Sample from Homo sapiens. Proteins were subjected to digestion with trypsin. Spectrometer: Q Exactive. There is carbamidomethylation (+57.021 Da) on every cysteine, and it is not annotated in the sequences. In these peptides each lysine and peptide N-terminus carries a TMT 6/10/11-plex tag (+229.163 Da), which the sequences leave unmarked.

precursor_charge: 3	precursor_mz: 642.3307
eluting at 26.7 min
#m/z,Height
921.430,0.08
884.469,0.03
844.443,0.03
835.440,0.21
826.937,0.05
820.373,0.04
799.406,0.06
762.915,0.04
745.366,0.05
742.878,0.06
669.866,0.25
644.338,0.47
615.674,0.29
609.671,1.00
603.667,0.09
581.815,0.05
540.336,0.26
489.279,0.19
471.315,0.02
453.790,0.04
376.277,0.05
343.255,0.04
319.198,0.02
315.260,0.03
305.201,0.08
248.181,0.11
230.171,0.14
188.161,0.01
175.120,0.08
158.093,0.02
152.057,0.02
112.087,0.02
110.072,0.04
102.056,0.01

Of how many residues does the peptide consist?
The peptide has 15 residues.

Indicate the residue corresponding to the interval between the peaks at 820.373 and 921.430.
Peak-to-peak difference 101.057; matches threonine (T), residue mass 101.048.

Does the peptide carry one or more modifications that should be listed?
Yes, report phosphorylation on S4.

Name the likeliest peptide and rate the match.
{"LAGS(ph)PIRTSEDVSQR": "very strong"}

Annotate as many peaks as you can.
102.056: imm E | 112.087: imm R-NH3 | 158.093: y1-NH3 | 175.120: y1 | 230.171: tag ion | 315.260: a1 | 343.255: b1 | 453.790: b7-H3PO4(2+) | 471.315: b3 | 489.279: y4 | 540.336: b4-H3PO4 | 609.671: precursor-H3PO4(3+) | 644.338: y11(2+) | 669.866: b11-H3PO4(2+) | 742.878: y14-H3PO4(2+) | 762.915: b13-H3PO4(2+) | 820.373: y7 | 921.430: y8

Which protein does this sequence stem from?
MAP kinase-activating death domain protein (MADD, Q8WXG6), residues 1267 to 1281.

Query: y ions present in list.
y1, y4, y7, y8 and y11.